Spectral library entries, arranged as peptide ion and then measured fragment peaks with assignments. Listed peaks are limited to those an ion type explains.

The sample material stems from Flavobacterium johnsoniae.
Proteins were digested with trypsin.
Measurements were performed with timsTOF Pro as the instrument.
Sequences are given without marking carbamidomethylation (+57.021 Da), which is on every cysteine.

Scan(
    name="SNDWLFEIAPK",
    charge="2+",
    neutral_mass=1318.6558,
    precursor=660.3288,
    peaks=[(244.167, 10, "y2"), (317.110, 12, "b3"), (428.283, 11, "y4"), (599.250, 18, "b5-NH3"), (608.312, 18, "y10-NH3++"), (616.270, 12, "b5"), (704.406, 100, "y6"), (817.478, 60, "y7"), (1003.548, 18, "y8"), (1118.587, 11, "y9")]
)
Confidence in the match: 90%